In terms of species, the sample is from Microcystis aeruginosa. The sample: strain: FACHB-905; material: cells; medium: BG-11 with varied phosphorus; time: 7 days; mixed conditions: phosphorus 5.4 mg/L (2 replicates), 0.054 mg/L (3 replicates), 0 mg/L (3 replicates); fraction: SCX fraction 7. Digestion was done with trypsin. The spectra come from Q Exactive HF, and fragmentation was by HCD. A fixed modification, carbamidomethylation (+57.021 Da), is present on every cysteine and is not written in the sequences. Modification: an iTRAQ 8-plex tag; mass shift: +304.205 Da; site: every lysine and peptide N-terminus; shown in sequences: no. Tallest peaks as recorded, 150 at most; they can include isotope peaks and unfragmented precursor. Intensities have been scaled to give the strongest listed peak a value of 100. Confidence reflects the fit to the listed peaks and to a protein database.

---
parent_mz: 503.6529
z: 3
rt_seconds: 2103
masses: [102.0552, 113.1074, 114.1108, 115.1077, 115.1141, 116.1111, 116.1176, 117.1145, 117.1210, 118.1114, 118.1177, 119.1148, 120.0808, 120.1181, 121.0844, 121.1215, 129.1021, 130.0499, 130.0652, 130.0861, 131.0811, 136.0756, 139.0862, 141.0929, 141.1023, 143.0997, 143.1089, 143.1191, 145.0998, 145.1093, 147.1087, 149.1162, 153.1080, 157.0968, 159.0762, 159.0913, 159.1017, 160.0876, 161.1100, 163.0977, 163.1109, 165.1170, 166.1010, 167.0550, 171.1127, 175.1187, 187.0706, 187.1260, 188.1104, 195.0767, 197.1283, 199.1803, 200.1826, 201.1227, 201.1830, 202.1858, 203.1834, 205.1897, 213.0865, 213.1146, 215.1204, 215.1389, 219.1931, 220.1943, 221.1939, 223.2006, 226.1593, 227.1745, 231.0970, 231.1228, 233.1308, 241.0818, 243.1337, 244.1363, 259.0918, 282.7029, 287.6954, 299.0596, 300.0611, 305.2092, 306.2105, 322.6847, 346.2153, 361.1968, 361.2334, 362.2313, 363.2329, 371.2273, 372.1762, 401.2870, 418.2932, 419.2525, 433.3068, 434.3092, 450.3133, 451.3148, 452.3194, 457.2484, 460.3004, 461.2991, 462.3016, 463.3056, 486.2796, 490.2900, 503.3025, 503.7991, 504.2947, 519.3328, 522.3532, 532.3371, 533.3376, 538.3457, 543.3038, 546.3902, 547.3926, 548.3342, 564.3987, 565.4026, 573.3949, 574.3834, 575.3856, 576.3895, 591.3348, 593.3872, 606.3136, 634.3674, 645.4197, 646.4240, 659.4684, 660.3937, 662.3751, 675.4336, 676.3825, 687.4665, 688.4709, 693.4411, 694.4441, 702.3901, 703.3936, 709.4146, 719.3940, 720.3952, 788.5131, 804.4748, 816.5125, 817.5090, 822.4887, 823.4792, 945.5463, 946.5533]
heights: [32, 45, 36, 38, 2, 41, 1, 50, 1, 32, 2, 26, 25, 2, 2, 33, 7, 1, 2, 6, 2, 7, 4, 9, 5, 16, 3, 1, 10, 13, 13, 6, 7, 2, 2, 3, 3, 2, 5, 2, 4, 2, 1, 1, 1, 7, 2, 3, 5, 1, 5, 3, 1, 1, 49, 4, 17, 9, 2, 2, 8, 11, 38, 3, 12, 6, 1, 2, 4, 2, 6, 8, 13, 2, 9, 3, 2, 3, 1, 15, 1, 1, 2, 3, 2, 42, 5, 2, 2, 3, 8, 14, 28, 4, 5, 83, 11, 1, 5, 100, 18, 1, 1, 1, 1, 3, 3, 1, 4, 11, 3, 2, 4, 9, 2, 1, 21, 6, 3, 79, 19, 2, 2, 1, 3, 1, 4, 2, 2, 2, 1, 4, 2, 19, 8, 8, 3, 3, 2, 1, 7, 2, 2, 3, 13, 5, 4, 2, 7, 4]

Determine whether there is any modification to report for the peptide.
No reportable modification.

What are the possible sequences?
1. GVILEELK, 99%

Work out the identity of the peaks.
461.2991 is b2 | 451.3148 is y1 | 574.3834 is b3 | 117.1145 is reporter ion | 113.1074 is reporter ion | 362.2313 is b1 | 116.1111 is reporter ion | 115.1077 is reporter ion | 114.1108 is reporter ion | 121.1215 is reporter ion | 118.1114 is reporter ion | 102.0552 is imm E | 433.3068 is a2 | 119.1148 is reporter ion | 564.3987 is y2 | 575.3856 is b3 isotope | 687.4665 is b4 | 462.3016 is b2 isotope | 305.2092 is whole tag | 243.1337 is internal-LE | 816.5125 is b5 | 215.1389 is internal-LE-CO | 452.3194 is y1 isotope | 546.3902 is a3 | 259.0918 is internal-EE | 241.0818 is internal-EE-H2O | 693.4411 is y3 | 688.4709 is b4 isotope | 945.5463 is b6 | 565.4026 is y2 isotope | 817.5090 is b5 isotope | 363.2329 is b1 isotope | 434.3092 is a2 isotope | 231.0970 is internal-EE-CO | 822.4887 is y4 | 675.4336 is y3-H2O | 946.5533 is b6 isotope | 199.1803 is internal-IL-CO | 694.4441 is y3 isotope | 282.7029 is y2++ | 804.4748 is y4-H2O | 227.1745 is internal-IL | 576.3895 is b3 2nd isotope | 372.1762 is internal-LEE | 659.4684 is a4 | 547.3926 is a3 isotope | 244.1363 is internal-LE isotope | 788.5131 is a5 | 120.1181 is reporter ion | 115.1141 is reporter ion | 118.1177 is reporter ion | 226.1593 is y1++ | 200.1826 is internal-IL-CO isotope | 306.2105 is whole tag isotope | 117.1210 is reporter ion | 463.3056 is b2 2nd isotope | 116.1176 is reporter ion

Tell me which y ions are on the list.
y1, y2, y3 and y4.

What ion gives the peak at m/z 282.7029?
Identity of m/z 282.7029: y2++ - the last 2 residues (LK), charge 2+.